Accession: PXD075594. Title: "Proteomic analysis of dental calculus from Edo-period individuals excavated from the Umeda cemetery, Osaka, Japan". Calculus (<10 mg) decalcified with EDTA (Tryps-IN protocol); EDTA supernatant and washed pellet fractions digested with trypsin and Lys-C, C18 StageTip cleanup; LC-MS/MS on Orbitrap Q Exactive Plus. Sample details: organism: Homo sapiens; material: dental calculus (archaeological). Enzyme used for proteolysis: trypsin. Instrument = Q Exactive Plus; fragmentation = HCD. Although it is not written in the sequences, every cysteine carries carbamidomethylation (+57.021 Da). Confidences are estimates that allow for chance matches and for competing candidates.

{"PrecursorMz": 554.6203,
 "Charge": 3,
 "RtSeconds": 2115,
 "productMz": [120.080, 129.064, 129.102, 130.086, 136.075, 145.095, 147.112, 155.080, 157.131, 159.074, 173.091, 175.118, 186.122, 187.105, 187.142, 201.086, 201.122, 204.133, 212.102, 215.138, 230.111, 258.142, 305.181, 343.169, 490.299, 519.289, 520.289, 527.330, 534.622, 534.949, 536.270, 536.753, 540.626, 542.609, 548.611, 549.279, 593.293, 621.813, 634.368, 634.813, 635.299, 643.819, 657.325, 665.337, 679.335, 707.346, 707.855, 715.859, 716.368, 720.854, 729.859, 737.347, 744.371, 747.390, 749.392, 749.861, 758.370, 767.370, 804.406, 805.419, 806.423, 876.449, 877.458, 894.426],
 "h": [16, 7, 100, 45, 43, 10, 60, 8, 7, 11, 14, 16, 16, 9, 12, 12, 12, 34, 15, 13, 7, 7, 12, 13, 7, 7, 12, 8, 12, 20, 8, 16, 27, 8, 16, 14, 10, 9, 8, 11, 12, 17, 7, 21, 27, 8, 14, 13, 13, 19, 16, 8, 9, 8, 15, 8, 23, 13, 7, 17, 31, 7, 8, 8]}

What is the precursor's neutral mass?
1660.839 Da, from (m/z − 1.00728) × 3.

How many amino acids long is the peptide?
Number of residues: 15.

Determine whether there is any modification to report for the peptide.
Yes, the following: deamidation on Q9.

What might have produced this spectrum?
RADESDRIQ(deam)ITATGK, probability 0.90

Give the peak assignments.
147.112 [y1 +K]; 204.133 [y2 +G]; 305.181 [y3 +T]; 343.169 [b3 +RAD]; 536.753 [b9²⁺]; 593.293 [b10²⁺ +I]; 643.819 [b11²⁺ +T]; 679.335 [b12²⁺ +A]; 729.859 [b13²⁺ +T]; 758.370 [b14²⁺ +G]; 129.102 [y1-H2O]; 130.086 [y1-NH3]; 186.122 [y2-H2O]; 187.105 [y2-NH3]; 744.371 [y14-H2O²⁺]; 634.813 [b11-H2O²⁺]; 635.299 [b11-NH3²⁺]; 720.854 [b13-H2O²⁺]; 749.861 [b14-NH3²⁺]; 548.611 [precursor-H2O³⁺]; 212.102 [int. ATG-H2O]; 230.111 [int. ATG]

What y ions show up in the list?
y1, y2 and y3.

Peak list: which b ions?
b3, b9, b10, b11, b12, b13 and b14.